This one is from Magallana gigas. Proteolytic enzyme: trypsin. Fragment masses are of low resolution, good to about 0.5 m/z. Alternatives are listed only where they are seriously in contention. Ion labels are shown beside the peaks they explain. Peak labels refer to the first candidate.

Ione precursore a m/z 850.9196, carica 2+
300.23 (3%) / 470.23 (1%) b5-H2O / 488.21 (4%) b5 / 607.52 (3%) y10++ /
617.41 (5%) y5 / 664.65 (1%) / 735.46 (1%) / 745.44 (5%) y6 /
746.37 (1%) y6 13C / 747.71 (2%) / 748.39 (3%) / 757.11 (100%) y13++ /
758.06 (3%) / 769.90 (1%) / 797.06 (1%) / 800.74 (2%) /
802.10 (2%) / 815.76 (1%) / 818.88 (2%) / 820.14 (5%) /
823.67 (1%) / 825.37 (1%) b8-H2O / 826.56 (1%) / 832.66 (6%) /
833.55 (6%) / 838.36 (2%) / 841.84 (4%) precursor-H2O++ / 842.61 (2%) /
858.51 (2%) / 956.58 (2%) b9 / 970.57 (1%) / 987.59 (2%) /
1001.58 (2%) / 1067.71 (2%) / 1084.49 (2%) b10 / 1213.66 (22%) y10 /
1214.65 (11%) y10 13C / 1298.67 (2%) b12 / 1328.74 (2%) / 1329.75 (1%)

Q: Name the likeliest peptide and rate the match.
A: TSPSDPEEIQTLQQK (confident, 99%)

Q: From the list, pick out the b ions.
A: b5, b9, b10 and b12.

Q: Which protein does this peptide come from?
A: TNFAIP3-interacting protein 2 (CGI_10011188, K1R4H5), residues 173 to 187; it is shared, with other genes numbering 3.

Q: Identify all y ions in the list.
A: y5, y6, y10 and y13.